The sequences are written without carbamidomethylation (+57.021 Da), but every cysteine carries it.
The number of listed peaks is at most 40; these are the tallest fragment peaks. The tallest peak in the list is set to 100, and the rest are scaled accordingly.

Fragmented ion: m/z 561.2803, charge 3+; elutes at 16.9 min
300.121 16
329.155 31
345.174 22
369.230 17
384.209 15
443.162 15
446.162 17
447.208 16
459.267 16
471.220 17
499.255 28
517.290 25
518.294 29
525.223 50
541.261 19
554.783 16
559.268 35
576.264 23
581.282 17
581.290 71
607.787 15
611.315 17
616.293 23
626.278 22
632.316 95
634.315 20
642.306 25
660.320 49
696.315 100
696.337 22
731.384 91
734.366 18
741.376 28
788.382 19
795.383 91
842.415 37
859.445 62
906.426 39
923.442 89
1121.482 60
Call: VDKDTTVQVDMM[Oxidation]KR (0.65); else VDKDTTVQVDM[Oxidation]MKR (0.35)
Measured neutral mass: 1680.819 Da
Fragment assignments (best match):
300.121 16 n/a
329.155 31 n/a
345.174 22 int KDT
369.230 17 n/a
384.209 15 n/a
443.162 15 n/a
446.162 17 n/a
447.208 16 n/a
459.267 16 n/a
471.220 17 n/a
499.255 28 n/a
517.290 25 y4-CH4SO
518.294 29 n/a
525.223 50 n/a
541.261 19 b5-H2O
554.783 16 n/a
559.268 35 b5
576.264 23 n/a
581.282 17 n/a
581.290 71 y4
607.787 15 b11-H2O^2
611.315 17 n/a
616.293 23 n/a
626.278 22 n/a
632.316 95 y5-CH4SO
634.315 20 n/a
642.306 25 b6-H2O
660.320 49 b6
696.315 100 y5
696.337 22 n/a
731.384 91 y6-CH4SO
734.366 18 y12^2
741.376 28 b7-H2O
788.382 19 n/a
795.383 91 y6
842.415 37 n/a
859.445 62 y7-CH4SO
906.426 39 n/a
923.442 89 y7
1121.482 60 n/a

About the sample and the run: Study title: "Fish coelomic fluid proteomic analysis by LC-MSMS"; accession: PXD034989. The digesting enzyme was trypsin. The instrument used was timsTOF Pro.